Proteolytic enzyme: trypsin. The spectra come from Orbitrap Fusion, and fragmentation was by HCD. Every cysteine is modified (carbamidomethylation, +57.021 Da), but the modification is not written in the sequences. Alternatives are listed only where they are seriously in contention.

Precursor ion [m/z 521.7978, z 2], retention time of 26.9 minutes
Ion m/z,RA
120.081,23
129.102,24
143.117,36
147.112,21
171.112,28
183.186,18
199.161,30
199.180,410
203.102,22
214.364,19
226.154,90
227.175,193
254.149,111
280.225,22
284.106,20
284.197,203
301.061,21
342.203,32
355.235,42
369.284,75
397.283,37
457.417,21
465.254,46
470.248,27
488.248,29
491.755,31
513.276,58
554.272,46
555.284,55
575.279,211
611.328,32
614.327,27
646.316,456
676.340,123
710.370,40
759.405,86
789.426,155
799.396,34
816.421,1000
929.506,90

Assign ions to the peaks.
{"y2": 203.10, "y4": 488.25, "y5": 575.28, "y6": 646.32, "y7": 759.41, "y8": 816.42, "y9": 929.51, "y9++": 465.25, "b2": 227.18, "b3": 284.20, "b4": 397.28, "y8-NH3": 799.40, "a2": 199.18, "a4": 369.28, "int LG-CO": 143.12, "int LG": 171.11, "int LGLA": 355.24}

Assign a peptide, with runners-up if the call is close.
1. LLGLASERPS: very strong, 99%

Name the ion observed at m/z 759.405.
Identity of m/z 759.405: y7 - the last 7 residues (LASERPS), charge 1+.

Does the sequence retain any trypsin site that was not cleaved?
No missed cleavages.

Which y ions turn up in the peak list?
y2, y4, y5, y6, y7, y8 and y9.